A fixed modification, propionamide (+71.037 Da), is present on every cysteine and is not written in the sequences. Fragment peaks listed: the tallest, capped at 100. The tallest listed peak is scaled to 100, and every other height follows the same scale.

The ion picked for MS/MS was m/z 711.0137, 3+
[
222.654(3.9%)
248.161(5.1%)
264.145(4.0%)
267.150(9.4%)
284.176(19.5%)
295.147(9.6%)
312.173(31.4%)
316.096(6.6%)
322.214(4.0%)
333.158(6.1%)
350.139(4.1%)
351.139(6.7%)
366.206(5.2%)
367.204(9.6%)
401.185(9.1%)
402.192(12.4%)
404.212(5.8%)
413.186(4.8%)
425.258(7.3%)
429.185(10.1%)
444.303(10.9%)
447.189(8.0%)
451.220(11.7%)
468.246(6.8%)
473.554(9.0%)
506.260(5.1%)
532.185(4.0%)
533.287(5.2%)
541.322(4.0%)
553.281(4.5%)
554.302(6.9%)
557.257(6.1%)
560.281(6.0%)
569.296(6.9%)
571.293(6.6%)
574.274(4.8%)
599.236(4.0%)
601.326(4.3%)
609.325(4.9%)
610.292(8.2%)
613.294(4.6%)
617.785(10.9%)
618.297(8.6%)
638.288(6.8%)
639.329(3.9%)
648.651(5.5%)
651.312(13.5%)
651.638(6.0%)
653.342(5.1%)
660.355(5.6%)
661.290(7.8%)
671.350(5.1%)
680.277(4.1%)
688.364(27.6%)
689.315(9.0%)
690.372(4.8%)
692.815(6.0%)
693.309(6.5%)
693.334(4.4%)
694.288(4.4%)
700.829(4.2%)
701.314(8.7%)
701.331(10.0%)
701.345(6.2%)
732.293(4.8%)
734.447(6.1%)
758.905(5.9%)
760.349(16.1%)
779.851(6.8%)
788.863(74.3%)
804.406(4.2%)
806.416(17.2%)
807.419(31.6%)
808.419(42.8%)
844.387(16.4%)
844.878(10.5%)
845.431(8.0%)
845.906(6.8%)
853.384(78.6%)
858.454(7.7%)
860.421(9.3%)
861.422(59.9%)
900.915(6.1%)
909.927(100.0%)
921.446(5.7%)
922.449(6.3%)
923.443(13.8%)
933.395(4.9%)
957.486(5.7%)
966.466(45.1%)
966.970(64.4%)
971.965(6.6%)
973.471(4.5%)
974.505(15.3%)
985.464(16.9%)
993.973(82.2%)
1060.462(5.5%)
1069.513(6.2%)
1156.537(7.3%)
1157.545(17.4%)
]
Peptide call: no peptide assigned
Observed mass: 2130.019 Da

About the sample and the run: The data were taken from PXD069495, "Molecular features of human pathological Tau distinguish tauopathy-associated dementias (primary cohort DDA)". The sample under study is from Homo sapiens. The sample: material: cerebral cortex; clinical group: chronic traumatic encephalopathy; extract: sarkosyl-insoluble fraction. Protease: trypsin. Spectra were acquired on timsTOF Pro.